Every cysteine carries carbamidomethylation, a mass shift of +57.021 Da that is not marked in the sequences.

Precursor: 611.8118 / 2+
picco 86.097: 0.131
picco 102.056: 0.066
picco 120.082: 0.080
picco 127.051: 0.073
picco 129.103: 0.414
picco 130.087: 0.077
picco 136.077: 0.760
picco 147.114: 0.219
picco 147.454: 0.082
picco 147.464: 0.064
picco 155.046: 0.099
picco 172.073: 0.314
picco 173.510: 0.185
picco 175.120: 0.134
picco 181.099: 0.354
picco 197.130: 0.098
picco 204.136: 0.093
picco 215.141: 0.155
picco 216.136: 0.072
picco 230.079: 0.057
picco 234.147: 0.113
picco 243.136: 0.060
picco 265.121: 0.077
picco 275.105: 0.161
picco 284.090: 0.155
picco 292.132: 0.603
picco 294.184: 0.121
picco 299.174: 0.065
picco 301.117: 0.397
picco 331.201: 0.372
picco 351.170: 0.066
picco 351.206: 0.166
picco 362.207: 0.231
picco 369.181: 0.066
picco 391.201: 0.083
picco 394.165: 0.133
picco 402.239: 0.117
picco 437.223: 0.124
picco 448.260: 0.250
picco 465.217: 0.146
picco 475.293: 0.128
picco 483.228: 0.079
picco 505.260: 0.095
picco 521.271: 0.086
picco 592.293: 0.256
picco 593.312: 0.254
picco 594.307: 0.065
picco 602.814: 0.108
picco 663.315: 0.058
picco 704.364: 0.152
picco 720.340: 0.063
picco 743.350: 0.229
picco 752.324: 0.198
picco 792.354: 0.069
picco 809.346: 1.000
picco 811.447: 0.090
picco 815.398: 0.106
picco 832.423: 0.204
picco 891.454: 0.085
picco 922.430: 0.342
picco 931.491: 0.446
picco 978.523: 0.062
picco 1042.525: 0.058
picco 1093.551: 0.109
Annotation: 86.097: L/I immonium, 129.103: y1-H2O, 130.087: y1-NH3, 136.077: Y immonium, 147.114: y1, 204.136: y2, 275.105: b2-NH3, 292.132: b2, 362.207: y4, 391.201: b3, 475.293: y5, 521.271: y10-H2O++, 704.364: y7, 815.398: y8-NH3, 832.423: y8, 931.491: y9, 1042.525: y10-NH3
ID: YQVQNDIGTGK, 99%
Precursor neutral mass: 1221.609 Da
Specificity: one end was not made by the enzyme
Order taken from the database: Y1-Q2, N5-D6, G8-T9

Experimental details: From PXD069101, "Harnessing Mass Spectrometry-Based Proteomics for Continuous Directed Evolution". The sample originates from Saccharomyces cerevisiae. The sample: method: nano C18 LC, Orbitrap Fusion DDA, label-free. The sample was digested using trypsin. The technique used to fragment the peptides was HCD.